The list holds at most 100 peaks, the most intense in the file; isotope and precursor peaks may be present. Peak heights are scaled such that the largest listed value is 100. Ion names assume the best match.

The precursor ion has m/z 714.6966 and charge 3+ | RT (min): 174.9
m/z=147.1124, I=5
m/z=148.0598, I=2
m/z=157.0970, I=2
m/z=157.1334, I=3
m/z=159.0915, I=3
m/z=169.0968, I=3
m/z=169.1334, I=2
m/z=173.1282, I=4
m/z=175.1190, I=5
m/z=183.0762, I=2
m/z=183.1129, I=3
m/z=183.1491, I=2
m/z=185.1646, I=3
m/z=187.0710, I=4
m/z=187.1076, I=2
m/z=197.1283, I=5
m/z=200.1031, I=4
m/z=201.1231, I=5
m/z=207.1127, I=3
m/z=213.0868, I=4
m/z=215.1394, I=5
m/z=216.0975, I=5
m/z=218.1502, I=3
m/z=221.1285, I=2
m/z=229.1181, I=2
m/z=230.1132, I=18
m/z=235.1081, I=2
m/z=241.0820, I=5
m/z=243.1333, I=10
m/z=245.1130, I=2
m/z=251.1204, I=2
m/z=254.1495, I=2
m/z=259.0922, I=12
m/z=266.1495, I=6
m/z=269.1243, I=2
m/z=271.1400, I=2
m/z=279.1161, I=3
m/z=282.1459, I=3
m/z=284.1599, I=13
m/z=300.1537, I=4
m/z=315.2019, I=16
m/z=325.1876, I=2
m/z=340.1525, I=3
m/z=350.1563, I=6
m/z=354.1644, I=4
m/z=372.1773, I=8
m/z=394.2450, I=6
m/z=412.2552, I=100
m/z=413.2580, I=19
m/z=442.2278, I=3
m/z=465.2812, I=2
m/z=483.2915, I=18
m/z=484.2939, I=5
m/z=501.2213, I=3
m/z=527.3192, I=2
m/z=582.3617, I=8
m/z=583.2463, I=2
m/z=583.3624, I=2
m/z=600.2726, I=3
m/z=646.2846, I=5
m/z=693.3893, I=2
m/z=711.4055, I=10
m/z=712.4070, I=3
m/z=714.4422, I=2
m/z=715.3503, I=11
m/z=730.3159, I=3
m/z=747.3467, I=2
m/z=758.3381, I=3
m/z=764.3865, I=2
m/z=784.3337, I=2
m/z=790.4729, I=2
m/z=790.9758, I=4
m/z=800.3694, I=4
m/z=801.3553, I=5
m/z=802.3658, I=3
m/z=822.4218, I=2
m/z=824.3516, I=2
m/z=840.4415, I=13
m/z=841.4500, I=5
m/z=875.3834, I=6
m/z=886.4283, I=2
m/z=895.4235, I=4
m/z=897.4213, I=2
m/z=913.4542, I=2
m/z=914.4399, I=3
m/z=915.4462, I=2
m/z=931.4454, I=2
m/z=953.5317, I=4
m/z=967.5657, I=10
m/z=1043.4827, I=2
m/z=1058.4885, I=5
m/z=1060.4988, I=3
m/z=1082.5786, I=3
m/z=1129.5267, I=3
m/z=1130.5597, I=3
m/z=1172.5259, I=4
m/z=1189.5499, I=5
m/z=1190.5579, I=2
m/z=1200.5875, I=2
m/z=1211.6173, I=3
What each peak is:
147.1124 y1 +K
218.1502 y2 +A
315.2019 y3 +P
412.2552 y4 +P
483.2915 y5 +A
582.3617 y6 +V
711.4055 y7 +E
840.4415 y8 +E
953.5317 y9 +L
1082.5786 y10 +E
1211.6173 y11 +E
157.0970 b2 +GV
271.1400 b3 +N
600.2726 b6 +TNN
747.3467 b7 +F
1060.4988 b10 +ALE
1189.5499 b11 +E
201.1231 y2-NH3
394.2450 y4-H2O
693.3893 y7-H2O
583.2463 b6-NH3
730.3159 b7-NH3
800.3694 b8-H2O
801.3553 b8-NH3
913.4542 b9-H2O
914.4399 b9-NH3
1043.4827 b10-NH3
1172.5259 b11-NH3
169.0968 int(AP)
215.1394 int(LE-CO)
216.0975 int(NT)
229.1181 int(EV)
241.0820 int(EE-H2O)
243.1333 int(LE)
259.0922 int(EE)
266.1495 int(APP)
282.1459 int(EVA-H2O)
300.1537 int(EVA)
354.1644 int(LEE-H2O)
372.1773 int(LEE)
501.2213 int(EELE)
413.2580 y4 M+1
484.2939 y5 M+1
583.3624 y6 M+1
712.4070 y7 M+1
802.3658 b8-NH3 M+1
841.4500 y8 M+1
915.4462 b9-NH3 M+1
1190.5579 b11 M+1
Possible peptides: {"GVNTNNFALEELEEVAPPAK": 0.99}
Elemental formula: C94H148N24O33
Theoretical neutral mass: 2141.0641 Da
Mass error: +1.8 ppm
Intensity explained: 64%
Cleavages seen: 15 of 19
Measured neutral mass: 2141.068 Da
Peptide ends: one end was not made by the enzyme
Residues whose order the peaks leave open: G1-V2, T4-N6, A8-L9

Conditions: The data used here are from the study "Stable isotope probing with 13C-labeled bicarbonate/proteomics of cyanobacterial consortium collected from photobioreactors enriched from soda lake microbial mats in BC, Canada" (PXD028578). The biological material was derived from Phormidium sp. OSCR. The sample: material: cell pellet; treatment: 13C-bicarbonate (2% 13C); setting: stirred photobioreactor, 16:8 h light:dark. The sample was digested using trypsin. Spectra from Q Exactive, fragmentation method HCD.